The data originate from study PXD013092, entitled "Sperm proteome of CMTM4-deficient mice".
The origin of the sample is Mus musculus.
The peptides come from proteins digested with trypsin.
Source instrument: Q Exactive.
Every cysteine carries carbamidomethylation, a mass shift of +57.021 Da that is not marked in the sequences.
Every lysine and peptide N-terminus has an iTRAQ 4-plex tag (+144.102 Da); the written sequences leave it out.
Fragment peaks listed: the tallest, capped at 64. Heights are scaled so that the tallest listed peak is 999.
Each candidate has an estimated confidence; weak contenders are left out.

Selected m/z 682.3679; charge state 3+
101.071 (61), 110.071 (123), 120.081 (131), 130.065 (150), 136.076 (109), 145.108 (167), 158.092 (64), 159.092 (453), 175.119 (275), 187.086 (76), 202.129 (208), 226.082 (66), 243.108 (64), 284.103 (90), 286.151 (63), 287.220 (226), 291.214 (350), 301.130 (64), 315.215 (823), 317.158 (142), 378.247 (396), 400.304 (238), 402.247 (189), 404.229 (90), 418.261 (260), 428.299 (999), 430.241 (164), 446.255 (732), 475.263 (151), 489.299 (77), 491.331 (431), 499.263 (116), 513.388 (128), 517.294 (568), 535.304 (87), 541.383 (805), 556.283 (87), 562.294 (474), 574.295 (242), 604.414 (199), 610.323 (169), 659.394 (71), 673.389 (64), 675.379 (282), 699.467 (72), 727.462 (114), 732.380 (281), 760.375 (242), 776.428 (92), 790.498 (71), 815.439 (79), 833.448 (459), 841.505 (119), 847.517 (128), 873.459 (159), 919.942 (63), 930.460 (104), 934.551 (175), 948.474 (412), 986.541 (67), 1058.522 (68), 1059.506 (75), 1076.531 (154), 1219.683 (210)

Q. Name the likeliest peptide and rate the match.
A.
* GLLLWNQQDGTLSATQR | near certain, 99%

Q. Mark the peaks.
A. 101.071 (Q immonium); 145.108 (whole tag); 158.092 (y(1)-NH3); 159.092 (W immonium); 175.119 (y(1)); 202.129 (b(1)); 243.108 (int NQ); 286.151 (y(2)-NH3); 287.220 (a(2)); 301.130 (int WN); 315.215 (b(2)); 400.304 (a(3)); 404.229 (y(3)); 428.299 (b(3)); 475.263 (y(4)); 513.388 (a(4)); 541.383 (b(4)); 562.294 (y(5)); 675.379 (y(6)); 699.467 (a(5)); 727.462 (b(5)); 776.428 (y(7)); 815.439 (y(8)-H2O); 833.448 (y(8)); 841.505 (b(6)); 930.460 (y(9)-H2O); 948.474 (y(9)); 1058.522 (y(10)-H2O); 1059.506 (y(10)-NH3); 1076.531 (y(10))

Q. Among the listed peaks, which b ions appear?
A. b1, b2, b3, b4, b5 and b6.

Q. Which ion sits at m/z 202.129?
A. m/z 202.129: b(1), the first residue (G), charge 1+.

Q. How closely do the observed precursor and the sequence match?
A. That is an error of -0.2 ppm, since the calculated m/z is 682.3681.

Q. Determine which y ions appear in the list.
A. y1, y3, y4, y5, y6, y7, y8, y9 and y10.